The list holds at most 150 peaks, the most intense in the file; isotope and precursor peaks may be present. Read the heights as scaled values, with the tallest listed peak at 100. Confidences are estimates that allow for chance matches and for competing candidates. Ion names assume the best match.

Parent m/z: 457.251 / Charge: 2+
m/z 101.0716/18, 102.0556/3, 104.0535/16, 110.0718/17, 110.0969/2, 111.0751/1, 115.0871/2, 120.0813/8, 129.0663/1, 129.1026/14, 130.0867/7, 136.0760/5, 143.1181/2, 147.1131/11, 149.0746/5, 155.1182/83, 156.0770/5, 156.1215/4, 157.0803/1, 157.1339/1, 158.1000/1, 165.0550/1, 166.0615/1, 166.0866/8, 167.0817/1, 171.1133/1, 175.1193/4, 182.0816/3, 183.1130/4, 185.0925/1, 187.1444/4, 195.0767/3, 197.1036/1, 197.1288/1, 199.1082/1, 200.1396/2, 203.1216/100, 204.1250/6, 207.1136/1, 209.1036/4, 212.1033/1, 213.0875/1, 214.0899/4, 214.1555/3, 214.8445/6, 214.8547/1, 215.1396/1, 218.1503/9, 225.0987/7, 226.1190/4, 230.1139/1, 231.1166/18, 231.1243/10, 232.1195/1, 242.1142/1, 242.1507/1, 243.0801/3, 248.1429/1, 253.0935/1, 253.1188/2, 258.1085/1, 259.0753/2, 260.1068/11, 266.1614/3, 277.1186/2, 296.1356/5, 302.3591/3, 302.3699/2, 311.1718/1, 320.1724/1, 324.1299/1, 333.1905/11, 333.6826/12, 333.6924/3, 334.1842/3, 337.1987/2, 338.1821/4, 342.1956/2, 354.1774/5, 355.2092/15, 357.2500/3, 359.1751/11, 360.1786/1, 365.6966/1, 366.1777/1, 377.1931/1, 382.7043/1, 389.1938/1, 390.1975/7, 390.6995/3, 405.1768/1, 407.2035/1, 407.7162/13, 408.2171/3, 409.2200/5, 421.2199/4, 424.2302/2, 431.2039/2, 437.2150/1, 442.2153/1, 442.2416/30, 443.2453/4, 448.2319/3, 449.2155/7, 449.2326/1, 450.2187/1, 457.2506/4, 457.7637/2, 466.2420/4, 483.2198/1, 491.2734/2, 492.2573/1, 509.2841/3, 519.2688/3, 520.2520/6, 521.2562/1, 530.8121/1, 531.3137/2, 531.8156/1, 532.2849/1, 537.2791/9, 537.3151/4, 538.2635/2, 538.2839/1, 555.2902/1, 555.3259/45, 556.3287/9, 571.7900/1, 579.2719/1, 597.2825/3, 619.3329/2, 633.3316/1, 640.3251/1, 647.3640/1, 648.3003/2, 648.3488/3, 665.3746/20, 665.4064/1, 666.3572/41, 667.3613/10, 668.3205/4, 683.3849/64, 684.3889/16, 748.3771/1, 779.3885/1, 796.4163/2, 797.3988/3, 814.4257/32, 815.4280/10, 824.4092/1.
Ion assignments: y_1+ 147.1131; y_2+ 218.1503; y_3+ 355.2092; y_4+ 442.2416; y_5+ 555.3259; y_6+ 683.3849; y_6++ 342.1956; y_7+ 814.4257; y_7++ 407.7162; b_2+ 231.1166; b_3+ 359.1751; y_1-H2O+ 129.1026; y_1-NH3+ 130.0867; y_2-H2O+ 200.1396; y_3-H2O+ 337.1987; y_3-NH3+ 338.1821; y_4-H2O+ 424.2302; y_5-H2O+ 537.3151; y_6-H2O+ 665.3746; y_6-NH3+ 666.3572; y_6-H2O++ 333.1905; y_6-NH3++ 333.6826; y_7-H2O+ 796.4163; y_7-NH3+ 797.3988; a_2+ 203.1216; precursor++ 457.2506; SH-CO internal 197.1036; HA internal 209.1036; QI-CO internal 214.1555; SH internal 225.0987; QI internal 242.1507; MQ internal 260.1068; SHA internal 296.1356; ISHA internal 409.2200; QISH internal 466.2420; imm(Q) 101.0716; imm(M) 104.0535; imm(H) 110.0718; imm(H) isotope 111.0751; a_2+ isotope 204.1250; b_2+ isotope 232.1195; y_6-H2O++ isotope 333.6924; y_6-NH3++ isotope 334.1842; b_3+ isotope 360.1786; y_7++ isotope 408.2171; y_4+ isotope 443.2453; y_5+ isotope 556.3287; y_6-NH3+ isotope 667.3613; y_6+ isotope 684.3889; y_7+ isotope 815.4280
Best match: VMQISHAK
ID confidence: 0.99
Close rivals: none
Formula: C39H68N12O11S
Intensity explained: 67%
Cleavages seen: 7 of 7
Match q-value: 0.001
Source protein: Tol-Pal system protein TolQ (tolQ, A0A2S6ERX1)
Position in protein: 113-120
Neutral mass: 912.487 Da

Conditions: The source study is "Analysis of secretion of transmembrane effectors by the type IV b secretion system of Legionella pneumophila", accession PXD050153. Material from Legionella pneumophila was analysed. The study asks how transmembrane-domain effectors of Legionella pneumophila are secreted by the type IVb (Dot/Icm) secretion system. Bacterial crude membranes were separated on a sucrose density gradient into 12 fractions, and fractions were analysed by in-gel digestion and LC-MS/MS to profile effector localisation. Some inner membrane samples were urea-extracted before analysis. The peptides come from proteins digested with trypsin. The instrument was Q Exactive, and the fragmentation method was HCD.